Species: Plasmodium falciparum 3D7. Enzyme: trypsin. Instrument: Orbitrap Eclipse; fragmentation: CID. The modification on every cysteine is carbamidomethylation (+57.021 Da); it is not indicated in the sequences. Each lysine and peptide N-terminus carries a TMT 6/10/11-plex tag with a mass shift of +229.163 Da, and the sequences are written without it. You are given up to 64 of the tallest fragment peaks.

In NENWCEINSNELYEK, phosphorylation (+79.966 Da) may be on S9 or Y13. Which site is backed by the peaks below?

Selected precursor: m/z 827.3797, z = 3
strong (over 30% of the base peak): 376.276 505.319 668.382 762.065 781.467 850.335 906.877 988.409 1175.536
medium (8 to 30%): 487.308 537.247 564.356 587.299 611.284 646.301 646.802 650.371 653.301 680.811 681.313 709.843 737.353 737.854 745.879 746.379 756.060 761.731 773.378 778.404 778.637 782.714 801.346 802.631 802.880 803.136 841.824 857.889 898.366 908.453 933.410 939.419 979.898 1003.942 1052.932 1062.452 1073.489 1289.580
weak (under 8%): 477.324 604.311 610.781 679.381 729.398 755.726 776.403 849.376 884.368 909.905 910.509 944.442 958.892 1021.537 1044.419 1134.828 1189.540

The signal assigned to y3+ at 668.382, y4+ at 781.467 and y5+ at 910.509 is compatible with S9 and not with Y13. Modification site S9, peptide NENWCEINS[Phospho]NELYEK.

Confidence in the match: 99%
Peak labels: 376.276 [y1+]; 487.308 [y2-H2O+]; 505.319 [y2+]; 587.299 [b3+]; 604.311 [y8-H3PO4++]; 650.371 [y3-H2O+]; 653.301 [y8++]; 668.382 [y3+]; 709.843 [y9++]; 773.378 [b4+]; 781.467 [y4+]; 910.509 [y5+]; 933.410 [b5+]; 1062.452 [b6+]; 1175.536 [b7+]; 1289.580 [b8+]